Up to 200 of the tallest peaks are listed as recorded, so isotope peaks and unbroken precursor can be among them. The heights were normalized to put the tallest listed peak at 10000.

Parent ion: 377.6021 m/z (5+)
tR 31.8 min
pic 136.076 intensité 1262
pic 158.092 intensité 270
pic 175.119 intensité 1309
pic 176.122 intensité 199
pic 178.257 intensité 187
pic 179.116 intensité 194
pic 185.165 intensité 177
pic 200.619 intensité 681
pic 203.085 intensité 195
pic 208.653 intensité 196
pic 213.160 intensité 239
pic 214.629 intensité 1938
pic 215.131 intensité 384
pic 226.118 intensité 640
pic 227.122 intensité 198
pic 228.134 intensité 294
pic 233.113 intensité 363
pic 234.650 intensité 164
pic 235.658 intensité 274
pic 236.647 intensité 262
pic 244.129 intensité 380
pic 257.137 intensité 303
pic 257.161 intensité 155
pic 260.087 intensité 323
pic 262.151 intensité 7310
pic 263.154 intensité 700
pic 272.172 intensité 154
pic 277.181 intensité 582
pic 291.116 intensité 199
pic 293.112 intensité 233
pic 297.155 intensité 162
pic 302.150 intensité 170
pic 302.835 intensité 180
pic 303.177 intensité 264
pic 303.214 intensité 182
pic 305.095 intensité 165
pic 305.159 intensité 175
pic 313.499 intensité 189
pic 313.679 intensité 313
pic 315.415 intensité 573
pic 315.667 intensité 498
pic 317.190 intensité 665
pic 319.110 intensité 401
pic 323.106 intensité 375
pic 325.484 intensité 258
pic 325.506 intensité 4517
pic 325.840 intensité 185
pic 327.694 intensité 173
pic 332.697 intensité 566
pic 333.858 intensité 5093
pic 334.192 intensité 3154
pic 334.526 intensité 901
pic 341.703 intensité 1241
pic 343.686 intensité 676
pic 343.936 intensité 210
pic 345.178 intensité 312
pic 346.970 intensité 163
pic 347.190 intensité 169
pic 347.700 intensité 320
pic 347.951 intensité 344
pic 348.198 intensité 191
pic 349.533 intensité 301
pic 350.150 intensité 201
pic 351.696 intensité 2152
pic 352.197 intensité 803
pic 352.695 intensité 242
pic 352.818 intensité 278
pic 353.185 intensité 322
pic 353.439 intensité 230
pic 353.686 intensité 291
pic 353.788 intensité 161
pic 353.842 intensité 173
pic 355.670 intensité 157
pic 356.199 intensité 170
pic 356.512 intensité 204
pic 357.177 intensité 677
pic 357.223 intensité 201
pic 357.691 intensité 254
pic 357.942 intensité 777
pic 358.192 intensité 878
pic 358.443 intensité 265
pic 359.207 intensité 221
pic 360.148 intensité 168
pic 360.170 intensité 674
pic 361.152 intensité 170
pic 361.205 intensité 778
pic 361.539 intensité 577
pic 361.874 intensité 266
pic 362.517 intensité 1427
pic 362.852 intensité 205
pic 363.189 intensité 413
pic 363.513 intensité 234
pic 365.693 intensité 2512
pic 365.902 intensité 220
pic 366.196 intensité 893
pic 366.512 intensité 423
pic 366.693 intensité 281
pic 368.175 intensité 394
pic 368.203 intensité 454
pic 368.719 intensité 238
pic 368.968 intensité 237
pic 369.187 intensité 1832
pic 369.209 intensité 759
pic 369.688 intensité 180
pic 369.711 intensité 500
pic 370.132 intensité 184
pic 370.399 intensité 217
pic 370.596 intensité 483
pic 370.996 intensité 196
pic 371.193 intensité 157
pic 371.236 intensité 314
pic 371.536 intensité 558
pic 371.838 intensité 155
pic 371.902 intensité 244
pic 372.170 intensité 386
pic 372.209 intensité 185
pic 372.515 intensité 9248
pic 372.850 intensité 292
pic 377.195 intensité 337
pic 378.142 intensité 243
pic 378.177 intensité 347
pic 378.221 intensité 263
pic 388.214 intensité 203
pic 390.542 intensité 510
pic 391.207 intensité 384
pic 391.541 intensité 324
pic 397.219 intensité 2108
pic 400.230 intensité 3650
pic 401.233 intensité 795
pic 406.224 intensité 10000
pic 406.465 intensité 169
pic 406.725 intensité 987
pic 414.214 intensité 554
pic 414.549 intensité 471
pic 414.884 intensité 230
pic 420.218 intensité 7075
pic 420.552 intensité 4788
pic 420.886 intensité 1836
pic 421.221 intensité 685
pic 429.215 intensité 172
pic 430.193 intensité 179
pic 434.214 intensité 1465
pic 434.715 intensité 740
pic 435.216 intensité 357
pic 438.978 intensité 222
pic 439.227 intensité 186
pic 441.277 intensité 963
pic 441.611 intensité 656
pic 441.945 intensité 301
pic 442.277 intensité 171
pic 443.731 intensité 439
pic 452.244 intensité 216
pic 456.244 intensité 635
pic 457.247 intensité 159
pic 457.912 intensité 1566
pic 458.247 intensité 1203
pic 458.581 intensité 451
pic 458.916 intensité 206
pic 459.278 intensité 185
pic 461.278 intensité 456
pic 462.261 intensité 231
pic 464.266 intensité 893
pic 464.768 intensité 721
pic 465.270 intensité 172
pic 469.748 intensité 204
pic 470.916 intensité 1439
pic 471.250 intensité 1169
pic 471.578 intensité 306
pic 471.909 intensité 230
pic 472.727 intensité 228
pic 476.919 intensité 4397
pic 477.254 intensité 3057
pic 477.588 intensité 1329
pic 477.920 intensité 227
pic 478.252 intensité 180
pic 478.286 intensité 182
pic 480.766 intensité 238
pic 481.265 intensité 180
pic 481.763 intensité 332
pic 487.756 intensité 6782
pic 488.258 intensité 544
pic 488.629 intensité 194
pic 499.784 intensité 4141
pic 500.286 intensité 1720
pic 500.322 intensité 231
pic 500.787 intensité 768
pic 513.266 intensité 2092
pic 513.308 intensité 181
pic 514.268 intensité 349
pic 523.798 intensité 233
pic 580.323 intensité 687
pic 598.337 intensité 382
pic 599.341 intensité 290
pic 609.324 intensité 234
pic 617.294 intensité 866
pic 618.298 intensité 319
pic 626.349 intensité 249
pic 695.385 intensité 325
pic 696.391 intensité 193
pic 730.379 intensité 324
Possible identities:
* INEVGLSGDHRPHPTVR (good)
Formula: C80H130N28O25 | Precursor mass error: -1.1 ppm | Cleavages seen: 9 of 16 | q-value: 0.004 | Species: Mus musculus | Observed mass: 1882.974 Da | Residues whose order the peaks leave open: I1-N2, G8-D9, H10-H13, P14-V16
Peak annotations: [(158.092, "y1-NH3"), (175.119, "y1"), (176.122, "y1 M+1"), (179.116, "y3-H2O(2+)"), (228.134, "b2"), (236.647, "y4(2+)"), (257.161, "y2-NH3"), (260.087, "int SGD"), (333.858, "y8(3+)"), (334.192, "y8(3+) M+1"), (334.526, "y8(3+) M+2"), (357.177, "b3"), (357.223, "y3-H2O"), (391.207, "y10(3+)"), (391.541, "y10(3+) M+1"), (420.218, "y11(3+)"), (420.552, "y11(3+) M+1"), (420.886, "y11(3+) M+2"), (421.221, "y11(3+) M+3"), (456.244, "b4"), (457.247, "b4 M+1"), (457.912, "y12(3+)"), (458.247, "y12(3+) M+1"), (458.581, "y12(3+) M+2"), (458.916, "y12(3+) M+3"), (476.919, "y13(3+)"), (477.254, "y13(3+) M+1"), (477.588, "y13(3+) M+2"), (477.920, "y13(3+) M+3"), (513.266, "b5"), (514.268, "b5 M+1"), (609.324, "b6-NH3"), (626.349, "b6")]

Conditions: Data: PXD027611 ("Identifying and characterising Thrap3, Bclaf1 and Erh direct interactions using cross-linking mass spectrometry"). Taxonomy: Mus musculus. Proteolytic enzyme: trypsin. Mass spectrometer Orbitrap Fusion Lumos, fragmentation CID.